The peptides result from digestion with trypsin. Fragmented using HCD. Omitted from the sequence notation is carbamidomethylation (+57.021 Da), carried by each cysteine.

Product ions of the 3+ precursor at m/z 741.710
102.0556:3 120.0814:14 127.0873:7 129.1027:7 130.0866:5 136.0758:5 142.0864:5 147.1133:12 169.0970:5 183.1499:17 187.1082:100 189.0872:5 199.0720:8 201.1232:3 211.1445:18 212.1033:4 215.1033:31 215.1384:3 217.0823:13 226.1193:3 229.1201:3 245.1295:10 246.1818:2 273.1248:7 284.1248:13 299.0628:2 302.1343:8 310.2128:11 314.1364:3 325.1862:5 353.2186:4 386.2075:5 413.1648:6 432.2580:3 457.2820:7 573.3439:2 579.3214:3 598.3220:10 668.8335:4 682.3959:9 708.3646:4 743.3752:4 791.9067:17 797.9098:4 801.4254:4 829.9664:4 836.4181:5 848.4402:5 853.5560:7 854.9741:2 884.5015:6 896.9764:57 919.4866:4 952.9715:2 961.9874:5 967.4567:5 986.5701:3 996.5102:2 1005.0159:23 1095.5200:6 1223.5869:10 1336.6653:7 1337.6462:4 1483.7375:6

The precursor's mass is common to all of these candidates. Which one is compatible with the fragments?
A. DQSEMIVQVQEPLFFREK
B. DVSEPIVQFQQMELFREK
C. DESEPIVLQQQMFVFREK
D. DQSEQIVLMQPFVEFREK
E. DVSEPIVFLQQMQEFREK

Best fit: E
A count of matched b and y ions gives 3 for A, 10 for B, 3 for C, 4 for D and 17 for E.

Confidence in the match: very strong, 99%
Peak annotations: 187.1082 (a_2) | 896.9764 (y_14^2) | 215.1033 (b_2) | 1005.0159 (y_16^2) | 211.1445 (int PI) | 183.1499 (int PI-CO) | 791.9067 (y_12^2) | 120.0814 (imm F) | 217.0823 (int SE) | 284.1248 (b_3-H2O) | 147.1133 (y_1) | 310.2128 (int PIV) | 1223.5869 (y_9) | 302.1343 (b_3) | 199.0720 (int SE-H2O) | 129.1027 (y_1-H2O) | 1336.6653 (y_10) | 457.2820 (int PIVF) | 1483.7375 (y_11) | 413.1648 (b_4-H2O) | 1095.5200 (y_8) | 848.4402 (y_13^2) | 967.4567 (y_7) | 130.0866 (y_1-NH3) | 836.4181 (y_6) | 189.0872 (int SE-CO) | 708.3646 (y_5) | 668.8335 (y_10^2) | 102.0556 (imm E) | 579.3214 (y_4) | 432.2580 (y_3) | 314.1364 (int SEP) | 952.9715 (y_15-NH3^2) | 996.5102 (y_16-NH3^2)